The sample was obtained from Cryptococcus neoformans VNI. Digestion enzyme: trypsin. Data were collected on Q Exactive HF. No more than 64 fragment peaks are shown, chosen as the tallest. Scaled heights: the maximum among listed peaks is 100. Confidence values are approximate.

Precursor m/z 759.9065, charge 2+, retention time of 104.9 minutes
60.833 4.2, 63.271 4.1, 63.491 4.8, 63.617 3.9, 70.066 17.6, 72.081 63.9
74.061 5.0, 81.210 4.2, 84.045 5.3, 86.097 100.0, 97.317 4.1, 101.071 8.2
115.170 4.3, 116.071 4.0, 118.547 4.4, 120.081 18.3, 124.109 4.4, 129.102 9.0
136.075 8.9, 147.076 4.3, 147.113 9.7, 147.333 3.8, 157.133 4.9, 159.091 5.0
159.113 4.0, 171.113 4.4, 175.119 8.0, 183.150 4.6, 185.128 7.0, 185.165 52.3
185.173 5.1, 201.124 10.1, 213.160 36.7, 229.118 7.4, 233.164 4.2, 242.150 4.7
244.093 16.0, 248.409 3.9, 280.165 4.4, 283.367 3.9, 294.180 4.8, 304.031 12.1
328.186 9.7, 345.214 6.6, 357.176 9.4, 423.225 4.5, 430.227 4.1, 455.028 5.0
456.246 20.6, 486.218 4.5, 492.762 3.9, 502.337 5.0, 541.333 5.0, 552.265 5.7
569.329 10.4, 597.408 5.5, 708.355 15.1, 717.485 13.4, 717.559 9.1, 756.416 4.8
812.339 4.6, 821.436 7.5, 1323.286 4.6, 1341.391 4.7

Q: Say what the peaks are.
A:
y1 +K	147.11
y2 +F	294.18
y3 +E	423.23
y4 +E	552.27
y6 +GV	708.36
y7 +L	821.44
b2 +VL	213.16
b3 +D	328.19
b4 +Q	456.25
b5 +I	569.33
y1-H2O	129.10
a2	185.17
a5	541.33
int(LG)	171.11
int(LD-CO)	201.12
int(LD)	229.12
int(QI)	242.15
int(DQ)	244.09
int(LDQ)	357.18
int(DQIE)	486.22
V immonium	72.08
E-H2O immonium	84.05
L/I immonium	86.10
Q immonium	101.07
F immonium	120.08

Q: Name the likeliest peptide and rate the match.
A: VLDQIELGVEEFK
Assignment confidence: near certain, 99%

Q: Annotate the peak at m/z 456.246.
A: Assignment for m/z 456.246: b4, i.e. the first 4 residues (VLDQ), charge 1+.

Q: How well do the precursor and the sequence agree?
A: Since the calculated m/z is 759.9061, the error works out to +0.5 ppm.

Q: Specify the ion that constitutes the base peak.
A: For m/z 86.097, the assignment is L/I immonium: the immonium ion of leucine or isoleucine.

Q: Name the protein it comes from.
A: Ribosome production factor 2 homolog (CNAG_01187, J9VNG8), residues 112 to 124.